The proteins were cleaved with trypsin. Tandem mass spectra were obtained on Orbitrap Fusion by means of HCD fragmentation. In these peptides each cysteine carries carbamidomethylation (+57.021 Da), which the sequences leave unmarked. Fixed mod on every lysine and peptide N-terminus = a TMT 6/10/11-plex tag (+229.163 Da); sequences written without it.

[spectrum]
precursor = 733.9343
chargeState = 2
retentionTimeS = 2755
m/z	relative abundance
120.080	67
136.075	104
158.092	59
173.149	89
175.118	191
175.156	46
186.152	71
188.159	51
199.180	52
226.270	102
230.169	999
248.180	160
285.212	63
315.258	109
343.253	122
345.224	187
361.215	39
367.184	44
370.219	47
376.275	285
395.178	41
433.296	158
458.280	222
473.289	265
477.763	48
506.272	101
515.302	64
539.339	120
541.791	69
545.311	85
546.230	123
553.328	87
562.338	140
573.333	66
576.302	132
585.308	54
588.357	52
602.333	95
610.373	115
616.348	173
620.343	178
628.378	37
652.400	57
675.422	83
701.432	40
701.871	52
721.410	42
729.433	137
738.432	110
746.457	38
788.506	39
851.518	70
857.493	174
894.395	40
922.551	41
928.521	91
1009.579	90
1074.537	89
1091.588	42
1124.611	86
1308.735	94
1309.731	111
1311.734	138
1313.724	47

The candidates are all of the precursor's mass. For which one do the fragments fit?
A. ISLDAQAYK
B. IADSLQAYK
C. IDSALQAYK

IDSALQAYK, choice C. b and y ions matched in the spectrum: 10 for A, 12 for B and 16 for C.

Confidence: 99%
Annotated peaks:
376.275: y1
539.339: y2
610.373: y3
738.432: y4
851.518: y5
922.551: y6
1009.579: y7
1124.611: y8
343.253: b1
458.280: b2
545.311: b3
616.348: b4
729.433: b5
857.493: b6
928.521: b7
1091.588: b8
721.410: y4-NH3
315.258: a1
588.357: a4
701.432: a5
136.075: imm. Y
230.169: intact tag